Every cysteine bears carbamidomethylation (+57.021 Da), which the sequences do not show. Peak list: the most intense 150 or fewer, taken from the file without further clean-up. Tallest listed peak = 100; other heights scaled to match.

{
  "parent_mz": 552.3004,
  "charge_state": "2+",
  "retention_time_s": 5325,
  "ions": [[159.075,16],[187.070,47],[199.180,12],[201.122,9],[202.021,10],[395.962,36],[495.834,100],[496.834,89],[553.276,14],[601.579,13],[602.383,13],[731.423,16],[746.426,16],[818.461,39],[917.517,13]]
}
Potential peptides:
1. GEVSETIAGLK - 90%
Share of listed intensity explained: 33%
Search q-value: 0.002
Measured neutral mass: 1102.586 Da
Order not shown by the fragments: G1-E2, T6-K11
Peak assignments:
y6: 602.383
y7 +E: 731.423
y8 +S: 818.461
y9 +V: 917.517
b2 +GE: 187.070
a2: 159.075

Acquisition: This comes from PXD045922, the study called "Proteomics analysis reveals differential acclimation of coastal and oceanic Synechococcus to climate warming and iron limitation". Conditions of this sample: organism: Synechococcus sp; material: cells; medium: Aquil synthetic seawater. Enzyme used for proteolysis: trypsin. Instrument | Q Exactive.